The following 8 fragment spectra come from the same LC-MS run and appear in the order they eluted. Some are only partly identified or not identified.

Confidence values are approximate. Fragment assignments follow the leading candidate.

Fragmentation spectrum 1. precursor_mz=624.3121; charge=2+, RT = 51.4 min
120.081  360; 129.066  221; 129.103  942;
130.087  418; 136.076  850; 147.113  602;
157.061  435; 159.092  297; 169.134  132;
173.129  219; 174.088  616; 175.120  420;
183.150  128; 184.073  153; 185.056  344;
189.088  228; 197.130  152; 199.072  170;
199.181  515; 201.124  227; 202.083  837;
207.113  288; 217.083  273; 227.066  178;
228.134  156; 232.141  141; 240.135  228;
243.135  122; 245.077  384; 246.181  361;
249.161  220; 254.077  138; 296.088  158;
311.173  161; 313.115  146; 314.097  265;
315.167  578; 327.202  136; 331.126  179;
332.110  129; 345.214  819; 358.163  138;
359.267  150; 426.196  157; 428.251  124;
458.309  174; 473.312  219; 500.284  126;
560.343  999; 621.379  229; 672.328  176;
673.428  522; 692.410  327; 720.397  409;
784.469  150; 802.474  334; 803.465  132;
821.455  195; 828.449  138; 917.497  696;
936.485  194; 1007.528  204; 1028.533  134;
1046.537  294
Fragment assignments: 129.103 is y1-H2O+; 130.087 is y1-NH3+; 147.113 is y1+; 174.088 is a2+; 184.073 is b2-H2O+; 185.056 is b2-NH3+; 202.083 is b2+; 246.181 is y2+; 313.115 is b3-H2O+; 314.097 is b3-NH3+; 315.167 is int(ISN); 327.202 is int(NLV); 331.126 is b3+; 332.110 is int(SED); 358.163 is int(DEI); 359.267 is y3+; 428.251 is int(ISNL); 473.312 is y4+; 560.343 is y5+; 673.428 is y6+; 784.469 is y7-H2O+; 802.474 is y7+; 917.497 is y8+; 1028.533 is y9-H2O+; 1046.537 is y9+
Sequence: NSEDEISNLVK - very strong, 99%
Calculated mass: 1246.6041 Da

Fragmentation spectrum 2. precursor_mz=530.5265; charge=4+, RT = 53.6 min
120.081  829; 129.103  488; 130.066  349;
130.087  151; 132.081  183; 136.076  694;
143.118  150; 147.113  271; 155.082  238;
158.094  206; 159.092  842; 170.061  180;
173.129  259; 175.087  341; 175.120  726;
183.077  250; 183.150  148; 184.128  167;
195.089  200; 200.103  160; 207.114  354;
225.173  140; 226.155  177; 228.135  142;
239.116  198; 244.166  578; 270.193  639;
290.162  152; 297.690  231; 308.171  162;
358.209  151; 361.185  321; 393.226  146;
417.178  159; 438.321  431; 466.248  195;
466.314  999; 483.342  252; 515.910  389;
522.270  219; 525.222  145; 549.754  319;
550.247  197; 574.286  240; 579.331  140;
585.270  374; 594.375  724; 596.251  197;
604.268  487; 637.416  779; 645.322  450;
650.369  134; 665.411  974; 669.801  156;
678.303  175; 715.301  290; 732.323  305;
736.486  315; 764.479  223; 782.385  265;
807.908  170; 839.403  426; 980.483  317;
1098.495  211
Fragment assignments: 129.103 is y1-H2O+; 130.087 is y1-NH3+; 147.113 is y1+; 159.092 is Imm-W; 175.120 is b3-H2O++; 184.128 is b3++; 195.089 is int(GH); 200.103 is int(QA); 226.155 is y2-H2O+; 228.135 is int(VQ); 244.166 is y2+; 270.193 is b2+; 297.690 is b5++; 358.209 is y3+; 438.321 is a4+; 466.314 is b4+; 549.754 is y10++; 574.286 is y5+; 585.270 is y11++; 594.375 is b5+; 637.416 is a6+; 645.322 is y6+; 665.411 is b6+; 669.801 is y12-NH3++; 736.486 is a7+; 764.479 is b7+; 782.385 is y7+; 839.403 is y8+; 1098.495 is y10+
Sequence: RIPVQAVWAGW(ox)GHASENPK - moderate, 75%

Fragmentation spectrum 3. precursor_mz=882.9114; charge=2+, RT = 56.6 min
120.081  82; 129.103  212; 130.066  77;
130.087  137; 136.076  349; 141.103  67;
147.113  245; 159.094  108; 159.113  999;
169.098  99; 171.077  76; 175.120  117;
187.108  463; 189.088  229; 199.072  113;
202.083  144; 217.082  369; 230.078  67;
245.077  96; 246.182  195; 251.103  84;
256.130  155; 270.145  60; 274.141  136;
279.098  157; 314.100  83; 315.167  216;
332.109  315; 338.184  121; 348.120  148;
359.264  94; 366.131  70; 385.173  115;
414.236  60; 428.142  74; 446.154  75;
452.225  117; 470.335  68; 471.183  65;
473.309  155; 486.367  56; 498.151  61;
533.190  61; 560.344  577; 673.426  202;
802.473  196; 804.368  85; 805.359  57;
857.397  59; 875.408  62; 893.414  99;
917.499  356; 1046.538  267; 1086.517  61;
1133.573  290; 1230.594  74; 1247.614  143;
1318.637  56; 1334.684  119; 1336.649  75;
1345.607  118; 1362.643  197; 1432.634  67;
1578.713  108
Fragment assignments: 129.103 is y1-H2O+; 130.087 is y1-NH3+; 147.113 is y1+; 159.113 is a2+; 169.098 is b2-H2O+; 187.108 is b2+; 189.088 is int(SE-CO); 199.072 is int(SE-H2O); 202.083 is int(NS); 217.082 is int(SE); 230.078 is int(DN); 245.077 is int(ED); 246.182 is y2+; 256.130 is b3-H2O+; 274.141 is b3+; 314.100 is int(SED-H2O); 315.167 is int(ISN); 332.109 is int(SED); 359.264 is y3+; 385.173 is b4-H2O+; 414.236 is int(SNLV); 446.154 is int(SEDN); 473.309 is y4+; 560.344 is y5+; 673.426 is y6+; 802.473 is y7+; 917.499 is y8+; 1046.538 is y9+; 1133.573 is y10+; 1230.594 is y11-NH3+; 1247.614 is y11+; 1345.607 is y12-NH3+; 1362.643 is y12+; 1578.713 is y14+
Sequence: SVSEDNSEDEISNLVK - very strong, 99%
Calculated mass: 1763.8061 Da

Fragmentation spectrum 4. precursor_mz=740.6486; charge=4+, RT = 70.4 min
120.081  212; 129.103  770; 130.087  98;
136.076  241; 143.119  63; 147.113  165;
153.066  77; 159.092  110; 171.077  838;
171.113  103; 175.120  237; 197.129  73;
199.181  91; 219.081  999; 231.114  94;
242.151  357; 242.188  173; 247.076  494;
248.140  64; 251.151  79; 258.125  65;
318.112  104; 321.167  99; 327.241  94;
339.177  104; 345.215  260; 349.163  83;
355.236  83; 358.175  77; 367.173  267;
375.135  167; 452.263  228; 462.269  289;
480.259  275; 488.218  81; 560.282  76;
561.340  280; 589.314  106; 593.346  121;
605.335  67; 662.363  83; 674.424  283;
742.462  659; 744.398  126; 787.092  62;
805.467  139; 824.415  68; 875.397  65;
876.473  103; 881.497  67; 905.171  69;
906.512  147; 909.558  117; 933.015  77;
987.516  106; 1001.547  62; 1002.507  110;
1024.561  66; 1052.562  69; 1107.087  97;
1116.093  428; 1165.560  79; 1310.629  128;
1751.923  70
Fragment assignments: 175.120 is y1+; 242.151 is int(AGL); 339.177 is a4+; 349.163 is b4-H2O+; 355.236 is int(AGLL); 367.173 is b4+; 452.263 is a5+; 462.269 is y4+; 480.259 is b5+; 561.340 is y5+; 593.346 is b6+; 674.424 is y6+; 805.467 is y7+; 906.512 is y8+; 1024.561 is a10+; 1052.562 is b10+; 1310.629 is b13-NH3+
Sequence: AGTHILCIKDM[+15.9949]AGLLKPTACTMLVSSLR - strong, 85%

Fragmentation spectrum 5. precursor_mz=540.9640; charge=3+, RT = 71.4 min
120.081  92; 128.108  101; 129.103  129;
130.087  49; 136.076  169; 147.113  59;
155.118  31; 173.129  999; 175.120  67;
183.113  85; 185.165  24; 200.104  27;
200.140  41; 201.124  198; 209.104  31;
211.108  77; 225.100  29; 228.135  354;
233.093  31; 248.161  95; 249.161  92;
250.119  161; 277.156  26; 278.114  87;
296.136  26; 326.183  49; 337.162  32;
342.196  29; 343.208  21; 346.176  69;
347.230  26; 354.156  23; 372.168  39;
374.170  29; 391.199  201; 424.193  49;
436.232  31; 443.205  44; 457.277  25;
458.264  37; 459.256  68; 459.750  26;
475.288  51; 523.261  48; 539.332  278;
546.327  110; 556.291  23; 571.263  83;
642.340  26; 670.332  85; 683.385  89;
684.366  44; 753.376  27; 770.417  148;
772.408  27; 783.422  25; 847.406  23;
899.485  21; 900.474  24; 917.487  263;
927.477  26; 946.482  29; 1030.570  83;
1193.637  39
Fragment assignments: 120.081 is Imm-F; 129.103 is y1-H2O+; 130.087 is y1-NH3+; 136.076 is Imm-Y; 147.113 is y1+; 173.129 is a2+; 183.113 is b2-H2O+; 200.104 is int(AQ); 200.140 is int(LN-CO); 201.124 is b2+; 209.104 is int(HA); 225.100 is int(SH); 228.135 is int(LN); 248.161 is y2+; 249.161 is int(YI-CO); 250.119 is int(NY-CO); 277.156 is int(YI); 278.114 is int(NY); 296.136 is int(SHA); 337.162 is int(HAQ); 342.196 is y6++; 347.230 is y3+; 354.156 is int(FSH-H2O); 372.168 is int(FSH); 391.199 is int(LNY); 424.193 is int(SHAQ); 436.232 is int(HAQV); 443.205 is int(FSHA); 457.277 is y4-H2O+; 458.264 is y4-NH3+; 475.288 is y4+; 546.327 is y5+; 683.385 is y6+; 770.417 is y7+; 917.487 is y8+; 1030.570 is y9+; 1193.637 is y10+
Sequence: TVLNYIFSHAQVTK - very strong, 99%
Calculated mass: 1619.8671 Da

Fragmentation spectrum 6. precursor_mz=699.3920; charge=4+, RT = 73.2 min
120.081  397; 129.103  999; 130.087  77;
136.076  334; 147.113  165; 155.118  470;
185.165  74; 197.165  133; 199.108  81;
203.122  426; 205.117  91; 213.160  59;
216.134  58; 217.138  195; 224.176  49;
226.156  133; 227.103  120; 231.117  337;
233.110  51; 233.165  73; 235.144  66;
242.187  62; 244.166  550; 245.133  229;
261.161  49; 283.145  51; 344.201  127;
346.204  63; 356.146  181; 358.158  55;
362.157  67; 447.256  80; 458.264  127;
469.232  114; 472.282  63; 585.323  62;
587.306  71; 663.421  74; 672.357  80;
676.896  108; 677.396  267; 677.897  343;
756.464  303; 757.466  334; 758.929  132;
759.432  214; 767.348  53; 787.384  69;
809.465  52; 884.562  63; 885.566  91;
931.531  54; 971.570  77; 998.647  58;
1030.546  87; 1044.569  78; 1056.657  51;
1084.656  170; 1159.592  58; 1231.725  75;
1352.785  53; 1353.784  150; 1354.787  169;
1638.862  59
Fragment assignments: 120.081 is Imm-F; 129.103 is y1-H2O+; 130.087 is y1-NH3+; 136.076 is Imm-Y; 147.113 is y1+; 224.176 is b2-H2O+; 226.156 is y2-H2O+; 242.187 is b2+; 244.166 is y2+; 458.264 is y8++; 472.282 is y4+; 587.306 is y5+; 663.421 is b12++; 757.466 is b7-H2O+; 1030.546 is y9+; 1159.592 is y10+
Sequence: KIFATLTRPLALFYEN(deam)SKLDEVPK - strong, 90%
Calculated mass: 2793.5317 Da

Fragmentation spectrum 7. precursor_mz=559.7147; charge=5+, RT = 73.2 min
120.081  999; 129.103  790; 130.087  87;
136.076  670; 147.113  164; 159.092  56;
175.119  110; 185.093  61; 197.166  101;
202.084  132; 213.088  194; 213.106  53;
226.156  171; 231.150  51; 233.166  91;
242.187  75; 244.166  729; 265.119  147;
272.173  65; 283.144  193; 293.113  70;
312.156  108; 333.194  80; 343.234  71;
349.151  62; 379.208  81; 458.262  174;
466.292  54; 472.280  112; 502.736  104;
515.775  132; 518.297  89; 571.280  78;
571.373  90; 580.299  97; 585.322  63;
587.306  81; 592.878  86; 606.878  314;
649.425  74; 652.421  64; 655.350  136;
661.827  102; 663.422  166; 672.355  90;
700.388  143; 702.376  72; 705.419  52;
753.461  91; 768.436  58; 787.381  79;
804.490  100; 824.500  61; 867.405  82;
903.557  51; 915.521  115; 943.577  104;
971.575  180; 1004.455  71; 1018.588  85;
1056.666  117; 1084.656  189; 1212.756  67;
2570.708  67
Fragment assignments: 120.081 is Imm-F; 129.103 is y1-H2O+; 130.087 is y1-NH3+; 136.076 is Imm-Y; 147.113 is y1+; 226.156 is y2-H2O+; 242.187 is b2+; 244.166 is y2+; 265.119 is int(YE-CO); 293.113 is int(YE); 343.234 is y3+; 458.262 is y8++; 466.292 is b8++; 472.280 is y4+; 515.775 is y9++; 580.299 is y10++; 587.306 is y5+; 606.878 is b11++; 661.827 is y11++; 663.422 is b12++; 700.388 is y6+; 915.521 is y8+; 1212.756 is b11+
Sequence: KIFATLTRPLALFYEN(deam)SKLDEVPK - very strong, 99%
Calculated mass: 2793.5317 Da

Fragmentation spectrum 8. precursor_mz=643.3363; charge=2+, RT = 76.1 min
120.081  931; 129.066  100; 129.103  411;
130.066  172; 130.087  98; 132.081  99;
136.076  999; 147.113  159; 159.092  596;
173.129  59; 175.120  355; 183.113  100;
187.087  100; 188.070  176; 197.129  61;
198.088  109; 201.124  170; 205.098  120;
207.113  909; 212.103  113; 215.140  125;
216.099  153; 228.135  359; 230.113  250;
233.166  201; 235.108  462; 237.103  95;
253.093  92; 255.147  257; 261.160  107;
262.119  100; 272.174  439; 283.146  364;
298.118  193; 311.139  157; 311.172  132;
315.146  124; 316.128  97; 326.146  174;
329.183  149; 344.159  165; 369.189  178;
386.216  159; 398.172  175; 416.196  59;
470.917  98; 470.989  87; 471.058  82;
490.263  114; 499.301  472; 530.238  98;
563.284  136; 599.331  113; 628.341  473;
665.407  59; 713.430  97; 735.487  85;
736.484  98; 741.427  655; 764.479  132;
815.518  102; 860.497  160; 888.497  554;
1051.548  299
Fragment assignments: 120.081 is Imm-F; 136.076 is Imm-Y; 175.120 is y1+; 207.113 is a2+; 212.103 is int(NP); 228.135 is int(LN); 233.166 is int(FL-CO); 235.108 is b2+; 255.147 is y2-NH3+; 261.160 is int(FL); 272.174 is y2+; 283.146 is int(FY-CO); 311.139 is int(FY); 369.189 is y3-NH3+; 386.216 is y3+; 398.172 is b3+; 499.301 is y4+; 628.341 is y5+; 741.427 is y6+; 888.497 is y7+
Sequence: SFYFLELNPR - very strong, 99%
Calculated mass: 1284.6503 Da

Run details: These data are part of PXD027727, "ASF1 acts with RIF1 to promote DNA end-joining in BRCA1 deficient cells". Sample from Homo sapiens. The sample: strain: HEK293T; material: cells; genotype: SFB tag knock-in at endogenous RIF1 N-terminus; treatment: bait: SFB-RIF1; extract: soluble fraction, tandem affinity purification. Proteolysis: trypsin. Acquisition: HCD on Q Exactive HF.